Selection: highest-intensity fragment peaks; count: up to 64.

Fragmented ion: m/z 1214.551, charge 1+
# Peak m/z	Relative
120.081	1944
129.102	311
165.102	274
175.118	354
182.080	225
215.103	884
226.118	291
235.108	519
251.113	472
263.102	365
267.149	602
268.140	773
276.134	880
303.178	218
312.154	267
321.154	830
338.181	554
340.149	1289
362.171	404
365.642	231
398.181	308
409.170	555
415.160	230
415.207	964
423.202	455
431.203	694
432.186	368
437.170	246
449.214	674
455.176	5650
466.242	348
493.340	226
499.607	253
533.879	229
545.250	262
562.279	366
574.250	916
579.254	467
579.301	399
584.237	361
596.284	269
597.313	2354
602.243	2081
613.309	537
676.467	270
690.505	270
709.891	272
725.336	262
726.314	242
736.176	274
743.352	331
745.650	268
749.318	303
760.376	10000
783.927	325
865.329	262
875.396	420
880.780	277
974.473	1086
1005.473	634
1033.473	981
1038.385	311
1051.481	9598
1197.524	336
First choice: [Gln->pyro-Glu]-QEVDFFQRY
Match probability: 99%
Other contenders: n/a
Chemical formula: C57H75N13O17
Monoisotopic mass: 1213.5404 Da
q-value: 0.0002
Protein: Integrator complex subunit 4 (INTS4, Q96HW7)
Location: 756-764
Observed mass: 1213.544 Da
Marked peaks: imm F 120.08 | y(1) 182.08 | VD internal 215.10 | DF-CO internal 235.11 | DF internal 263.10 | FQ internal 276.13 | a(3) 312.15 | y(2) 338.18 | b(3) 340.15 | VDF internal 362.17 | FFQ internal 423.20 | b(4)-H2O 437.17 | b(4) 455.18 | y(3) 466.24 | a(5) 574.25 | FFQR internal 579.30 | b(5)-H2O 584.24 | y(4)-NH3 596.28 | b(5) 602.24 | y(4) 613.31 | y(5)-NH3 743.35 | b(6) 749.32 | y(5) 760.38 | y(6) 875.40 | y(7) 974.47 | a(8) 1005.47 | b(8) 1033.47 | prec-NH3 1197.52

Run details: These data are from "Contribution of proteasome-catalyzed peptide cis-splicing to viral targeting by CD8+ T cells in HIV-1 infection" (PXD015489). Sample species: Homo sapiens. Sample conditions: strain: C8166; material: T cell line cells; treatment: uninfected; extract: HLA class I-bound peptides (W6/32 immunoprecipitation). Digestion protocol: none (no protease). Acquired on Orbitrap Fusion Lumos.